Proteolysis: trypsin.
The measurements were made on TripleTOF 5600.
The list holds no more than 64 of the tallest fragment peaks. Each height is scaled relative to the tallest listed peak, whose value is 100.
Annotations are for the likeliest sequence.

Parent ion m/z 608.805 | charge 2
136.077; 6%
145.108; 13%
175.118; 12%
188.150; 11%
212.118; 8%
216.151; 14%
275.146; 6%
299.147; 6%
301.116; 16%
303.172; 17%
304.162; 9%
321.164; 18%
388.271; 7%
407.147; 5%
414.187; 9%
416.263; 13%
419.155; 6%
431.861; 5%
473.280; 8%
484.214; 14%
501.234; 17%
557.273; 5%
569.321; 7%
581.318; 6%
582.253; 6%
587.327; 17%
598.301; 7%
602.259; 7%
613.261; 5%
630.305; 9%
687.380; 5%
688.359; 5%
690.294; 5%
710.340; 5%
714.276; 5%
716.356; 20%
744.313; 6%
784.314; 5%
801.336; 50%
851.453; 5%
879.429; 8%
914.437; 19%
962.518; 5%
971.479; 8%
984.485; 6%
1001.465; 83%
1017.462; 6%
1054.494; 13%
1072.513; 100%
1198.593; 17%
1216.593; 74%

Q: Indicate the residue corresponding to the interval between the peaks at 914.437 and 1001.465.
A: The spacing comes out at 87.028. That corresponds to serine (S), residue mass 87.032.

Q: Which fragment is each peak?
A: [(136.08, "immonium Y"), (145.11, "intact tag"), (175.12, "y1+"), (188.15, "a1+"), (216.15, "b1+"), (388.27, "a3+"), (416.26, "b3+"), (473.28, "b4+"), (484.21, "y3-NH3+"), (501.23, "y8++"), (569.32, "b5-H2O+"), (587.33, "b5+"), (613.26, "y4-NH3+"), (716.36, "b6+"), (784.31, "y6-NH3+"), (879.43, "b7+"), (914.44, "y7+"), (1001.47, "y8+")]

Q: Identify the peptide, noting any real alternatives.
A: [iTRAQ4plex]-ASIGNEYYR
Conf.: 0.99

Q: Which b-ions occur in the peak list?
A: b1, b3, b4, b5, b6 and b7.

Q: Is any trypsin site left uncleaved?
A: It has none.

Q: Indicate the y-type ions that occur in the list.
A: y1, y7 and y8.

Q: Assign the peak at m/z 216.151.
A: The peak at m/z 216.151 is the ion b1+, which here means the first residue (A), charge 1+.